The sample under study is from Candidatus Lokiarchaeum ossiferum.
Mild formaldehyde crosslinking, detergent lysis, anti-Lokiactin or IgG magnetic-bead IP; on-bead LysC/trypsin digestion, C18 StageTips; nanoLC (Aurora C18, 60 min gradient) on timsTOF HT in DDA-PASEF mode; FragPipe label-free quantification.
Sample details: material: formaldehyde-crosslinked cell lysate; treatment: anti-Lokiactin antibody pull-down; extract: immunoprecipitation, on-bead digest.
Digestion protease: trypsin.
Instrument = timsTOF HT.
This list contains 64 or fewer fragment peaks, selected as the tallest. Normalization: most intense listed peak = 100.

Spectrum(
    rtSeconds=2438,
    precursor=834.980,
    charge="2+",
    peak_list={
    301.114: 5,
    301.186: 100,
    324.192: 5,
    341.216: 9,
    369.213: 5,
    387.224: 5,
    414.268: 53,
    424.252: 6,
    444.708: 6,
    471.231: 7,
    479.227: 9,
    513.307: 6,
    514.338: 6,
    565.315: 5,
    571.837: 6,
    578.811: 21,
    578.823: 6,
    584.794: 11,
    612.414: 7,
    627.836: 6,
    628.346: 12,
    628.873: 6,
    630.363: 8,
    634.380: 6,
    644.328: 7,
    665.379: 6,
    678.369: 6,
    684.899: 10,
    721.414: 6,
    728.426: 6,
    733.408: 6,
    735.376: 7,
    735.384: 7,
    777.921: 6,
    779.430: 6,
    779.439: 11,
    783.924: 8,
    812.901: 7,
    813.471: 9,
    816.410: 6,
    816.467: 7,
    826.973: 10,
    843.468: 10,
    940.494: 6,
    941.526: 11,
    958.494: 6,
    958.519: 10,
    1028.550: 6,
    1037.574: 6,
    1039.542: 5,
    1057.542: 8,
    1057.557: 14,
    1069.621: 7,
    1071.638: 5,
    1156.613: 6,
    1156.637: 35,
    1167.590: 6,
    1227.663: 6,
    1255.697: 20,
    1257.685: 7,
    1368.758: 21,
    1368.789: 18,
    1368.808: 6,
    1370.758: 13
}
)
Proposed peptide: LNLATSKDDVVVIPGK (0.99)
Modifications: none
Molecular formula: C74H129N19O24
Share of listed intensity explained: 58%
Bonds covered: 13 of 15
From protein: 50S ribosomal protein L18e (NEF87_004043, A0ABY6HW51)
Position in protein: 50-65
Organism: Candidatus Lokiarchaeum
Precursor neutral mass: 1667.945 Da
Annotated peaks: 301.186 (y3) | 414.268 (y4) | 1156.637 (y11) | 578.811 (b11^2) | 1255.697 (b12) | 1368.789 (b13) | 1057.557 (b10) | 628.346 (b12^2) | 941.526 (y9) | 843.468 (b8) | 684.899 (b13^2) | 341.216 (b3) | 612.414 (y6) | 1257.685 (y12) | 1069.621 (y10) | 471.231 (b9-NH3^2) | 1156.613 (b11) | 578.823 (y11^2) | 958.494 (b9) | 721.414 (y14^2) | 728.426 (b7) | 513.307 (b5) | 733.408 (b14^2) | 324.192 (b3-NH3) | 1039.542 (b10-H2O)